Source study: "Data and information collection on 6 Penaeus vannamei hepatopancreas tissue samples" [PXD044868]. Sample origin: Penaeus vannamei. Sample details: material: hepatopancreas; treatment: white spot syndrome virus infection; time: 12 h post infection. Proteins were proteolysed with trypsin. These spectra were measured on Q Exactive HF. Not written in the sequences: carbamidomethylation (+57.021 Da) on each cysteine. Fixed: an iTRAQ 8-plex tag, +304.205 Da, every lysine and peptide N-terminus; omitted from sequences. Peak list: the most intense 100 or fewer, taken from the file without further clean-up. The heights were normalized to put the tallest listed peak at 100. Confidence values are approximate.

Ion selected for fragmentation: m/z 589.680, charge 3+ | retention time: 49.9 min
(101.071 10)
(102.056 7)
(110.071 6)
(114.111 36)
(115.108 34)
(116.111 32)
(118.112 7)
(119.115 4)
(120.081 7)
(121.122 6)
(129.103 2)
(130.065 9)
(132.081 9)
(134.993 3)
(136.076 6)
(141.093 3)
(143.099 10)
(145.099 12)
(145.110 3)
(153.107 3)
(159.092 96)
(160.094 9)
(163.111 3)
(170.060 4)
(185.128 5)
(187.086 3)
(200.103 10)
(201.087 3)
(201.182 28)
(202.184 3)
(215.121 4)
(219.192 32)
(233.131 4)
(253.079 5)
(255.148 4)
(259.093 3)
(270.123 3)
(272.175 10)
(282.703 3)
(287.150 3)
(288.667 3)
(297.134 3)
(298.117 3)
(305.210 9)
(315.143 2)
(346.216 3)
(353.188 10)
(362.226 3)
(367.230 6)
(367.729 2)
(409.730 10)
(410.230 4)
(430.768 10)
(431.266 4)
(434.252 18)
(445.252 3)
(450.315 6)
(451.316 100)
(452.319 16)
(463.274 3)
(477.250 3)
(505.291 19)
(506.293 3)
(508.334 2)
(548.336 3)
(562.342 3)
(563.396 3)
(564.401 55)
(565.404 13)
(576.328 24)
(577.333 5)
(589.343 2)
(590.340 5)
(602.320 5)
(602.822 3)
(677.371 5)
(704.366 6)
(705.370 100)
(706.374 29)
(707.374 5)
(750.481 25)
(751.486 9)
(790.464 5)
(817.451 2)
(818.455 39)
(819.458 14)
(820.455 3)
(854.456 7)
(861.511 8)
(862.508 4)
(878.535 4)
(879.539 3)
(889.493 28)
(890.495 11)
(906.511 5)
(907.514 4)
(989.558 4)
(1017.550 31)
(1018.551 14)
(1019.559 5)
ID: EAAELAQWIK
Confidence: near certain
Could also be: -
Modified residues: only the fixed ones; Chemical formula: C67[13C]14H131N19[15N]2O22; Calculated monoisotopic mass: 1766.0188 Da; Cleavages seen: 9 of 9; Source protein: Spectrin alpha chain (C7M84_018870, A0A3R7LUE4); Residues: 1082-1091
Annotation: immonium Q at 101.07, immonium E at 102.06, tag reporter at 114.11, tag reporter at 115.11, tag reporter at 116.11, tag reporter at 118.11, tag reporter at 119.12, tag reporter at 121.12, immonium W at 159.09, immonium W iso1 at 160.09, internal-LA at 185.13, internal-AQ at 200.10, internal-AE at 201.09, y2^2+ at 282.70, internal-QW-CO at 287.15, tag ion at 305.21, internal-QW at 315.14, y3-NH3^2+ at 367.23, y3-NH3^2+ iso1 at 367.73, b1 at 434.25, y1 at 451.32, y1 iso1 at 452.32, b2 at 505.29, b2 iso1 at 506.29, a3 at 548.34, y2 at 564.40, y2 iso1 at 565.40, b3 at 576.33, b3 iso1 at 577.33, a4 at 677.37, b4 at 705.37, b4 iso1 at 706.37, b4 iso2 at 707.37, y3 at 750.48, y3 iso1 at 751.49, a5 at 790.46, b5 at 818.46, b5 iso1 at 819.46, b5 iso2 at 820.46, y4-NH3 at 861.51, y4-NH3 iso1 at 862.51, y4 at 878.54, y4 iso1 at 879.54, b6 at 889.49, b6 iso1 at 890.50, a7 at 989.56, b7 at 1017.55, b7 iso1 at 1018.55, b7 iso2 at 1019.56